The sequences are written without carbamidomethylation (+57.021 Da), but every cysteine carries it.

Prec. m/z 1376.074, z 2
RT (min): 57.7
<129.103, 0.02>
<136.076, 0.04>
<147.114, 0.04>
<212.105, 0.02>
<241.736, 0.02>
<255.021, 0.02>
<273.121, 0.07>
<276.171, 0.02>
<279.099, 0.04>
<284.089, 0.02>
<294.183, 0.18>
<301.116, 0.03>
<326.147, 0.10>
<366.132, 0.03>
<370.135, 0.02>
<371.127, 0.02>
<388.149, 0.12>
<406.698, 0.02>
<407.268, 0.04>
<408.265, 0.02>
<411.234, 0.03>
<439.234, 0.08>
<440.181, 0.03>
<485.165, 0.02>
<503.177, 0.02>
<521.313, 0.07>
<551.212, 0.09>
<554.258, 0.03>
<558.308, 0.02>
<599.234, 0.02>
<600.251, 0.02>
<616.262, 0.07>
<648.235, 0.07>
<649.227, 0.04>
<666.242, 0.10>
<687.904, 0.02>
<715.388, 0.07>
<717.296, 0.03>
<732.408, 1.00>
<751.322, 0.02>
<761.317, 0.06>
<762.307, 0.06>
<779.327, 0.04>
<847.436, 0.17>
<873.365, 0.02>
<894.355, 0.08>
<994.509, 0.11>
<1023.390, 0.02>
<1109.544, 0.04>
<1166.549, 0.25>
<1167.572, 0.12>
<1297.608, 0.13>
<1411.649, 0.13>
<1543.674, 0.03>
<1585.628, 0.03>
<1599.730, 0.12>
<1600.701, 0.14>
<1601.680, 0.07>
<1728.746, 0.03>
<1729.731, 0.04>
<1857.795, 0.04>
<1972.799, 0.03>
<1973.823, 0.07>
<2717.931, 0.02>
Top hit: YDSGQDLDEEGMNMGDFDPNNIFK (confidence 99%)
Mods: none | Formula: C116H167N29O45S2 | Intensity explained: 75% | Bond coverage: 18 of 23 | Source protein: DnaJ homolog subfamily C member 7 (DNAJC7, Q99615) | Protein's organism: Homo sapiens | Neutral mass: 2750.133 Da | Residues whose order the peaks leave open: Y1-D2, G4-Q5, E10-M12, P19-N20
Peak annotations: 129.103 is y1-H2O; 136.076 is Y immonium; 147.114 is y1; 212.105 is internal PN; 273.121 is internal SGQ; 276.171 is y2-H2O; 279.099 is b2; 294.183 is y2; 301.116 is internal GQD; 326.147 is internal PNN; 366.132 is b3; 388.149 is internal DSGQ; 407.268 is y3; 439.234 is internal PNNI; 521.313 is y4; 551.212 is b5; 648.235 is b6-H2O; 666.242 is b6; 715.388 is y6-NH3; 732.408 is y6; 761.317 is b7-H2O; 762.307 is b7-NH3; 779.327 is b7; 847.436 is y7; 894.355 is b8; 994.509 is y8; 1023.390 is b9; 1109.544 is y9; 1166.549 is y10; 1297.608 is y11; 1411.649 is y12; 1728.746 is y15; 1857.795 is y16; 1972.799 is y17

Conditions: The sample analysed here came from Homo sapiens. Proteolytic enzyme: trypsin. Tandem mass spectra were obtained by HCD.